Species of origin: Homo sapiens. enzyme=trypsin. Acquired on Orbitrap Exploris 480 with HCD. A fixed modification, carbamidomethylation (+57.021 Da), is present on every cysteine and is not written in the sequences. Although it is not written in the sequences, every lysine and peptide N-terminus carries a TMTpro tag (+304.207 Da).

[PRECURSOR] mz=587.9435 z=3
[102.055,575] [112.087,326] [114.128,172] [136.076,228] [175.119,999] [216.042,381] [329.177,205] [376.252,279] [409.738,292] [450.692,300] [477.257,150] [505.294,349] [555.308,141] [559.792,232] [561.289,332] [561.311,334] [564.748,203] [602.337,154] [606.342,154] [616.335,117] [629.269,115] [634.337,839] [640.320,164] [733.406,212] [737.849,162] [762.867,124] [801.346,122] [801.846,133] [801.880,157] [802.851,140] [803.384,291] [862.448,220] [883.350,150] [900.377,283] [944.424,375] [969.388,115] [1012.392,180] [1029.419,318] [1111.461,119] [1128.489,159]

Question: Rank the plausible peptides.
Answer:
  AEEVEY[+79.9663]YYRR, 90%
  AEEVEYY[+79.9663]YRR, 5%
The site of the modification is ambiguous.

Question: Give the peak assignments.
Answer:
ion	m/z
imm. E	102.055
imm. R-NH3	112.087
imm. Y	136.076
y1	175.119
imm. Y(ph)	216.042
y4 2+	329.177
b1	376.252
y5 2+	450.692
y3-NH3	477.257
b2	505.294
y7 2+	564.748
a3	606.342
y8 2+	629.269
b3	634.337
y4-NH3	640.320
b4	733.406
b5	862.448
y5-NH3	883.350
y5	900.377
y6-NH3	1012.392
y6	1029.419
y7-NH3	1111.461
y7	1128.489

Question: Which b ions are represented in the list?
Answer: b1, b2, b3, b4 and b5.

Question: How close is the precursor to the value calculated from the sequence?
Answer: The calculated m/z is 587.9438, so the error is -0.5 ppm.

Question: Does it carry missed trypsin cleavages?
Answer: Uncut after R9; total 1.

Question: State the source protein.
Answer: Kinesin light chain 2 (KLC2, Q9H0B6), residues 340 to 349.